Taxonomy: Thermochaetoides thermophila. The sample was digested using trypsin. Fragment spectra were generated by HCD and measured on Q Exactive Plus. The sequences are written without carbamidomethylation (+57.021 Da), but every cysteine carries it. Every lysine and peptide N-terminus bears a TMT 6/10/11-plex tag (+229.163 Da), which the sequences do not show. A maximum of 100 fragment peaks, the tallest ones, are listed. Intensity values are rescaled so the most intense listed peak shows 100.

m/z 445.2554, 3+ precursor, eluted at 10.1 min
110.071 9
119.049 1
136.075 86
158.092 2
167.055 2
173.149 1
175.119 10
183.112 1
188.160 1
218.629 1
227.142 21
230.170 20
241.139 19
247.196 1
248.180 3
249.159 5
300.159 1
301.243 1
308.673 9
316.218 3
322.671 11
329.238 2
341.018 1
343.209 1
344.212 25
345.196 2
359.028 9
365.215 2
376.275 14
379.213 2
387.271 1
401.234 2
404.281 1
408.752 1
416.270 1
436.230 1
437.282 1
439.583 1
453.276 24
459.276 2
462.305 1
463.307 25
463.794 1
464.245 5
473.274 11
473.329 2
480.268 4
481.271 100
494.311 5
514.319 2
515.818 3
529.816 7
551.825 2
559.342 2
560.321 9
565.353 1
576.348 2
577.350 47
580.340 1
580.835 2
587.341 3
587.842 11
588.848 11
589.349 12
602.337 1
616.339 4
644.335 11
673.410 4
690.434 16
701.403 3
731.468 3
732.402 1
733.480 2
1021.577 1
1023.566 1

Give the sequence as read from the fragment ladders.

Taking the precursor at m/z 445.2554 with its charge of 3+, we get a neutral mass of 1332.744 Da.

y series, C-terminal end first, starting from the mass of water plus a proton (19.018):
y1 376.275: +357.257 = K(+229.16)
y2 463.307: +87.032 = S
y3 577.350: +114.043 = N
y4 690.434: +113.084 = L/I
Between the last y ion and the whole peptide (MH+): 643.32 = a gap (residues unknown)

b ladder from the N-terminus, baseline proton = 1.007:
b1 344.212: +343.205 = N with the terminal +229.16
b2 481.271: +137.059 = H
b3 644.335: +163.064 = Y

Peptide matched to the spectrum: NHYLNSK, computed mass 1332.756 Da. The masses do not tell L from I, so that choice is not read from the ladders.

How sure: highly likely
Peak labels: 376.275 y1; 463.307 y2; 577.350 y3; 690.434 y4; 344.212 b1; 481.271 b2; 241.139 b2++; 644.335 b3; 322.671 b3++; 379.213 b4++; 436.230 b5++; 559.342 y3-H2O; 560.321 y3-NH3; 673.410 y4-NH3; 464.245 b2-NH3; 316.218 a1; 453.276 a2; 616.339 a3; 439.583 p-NH3+++; 110.071 imm H; 136.075 imm Y; 230.170 tag ion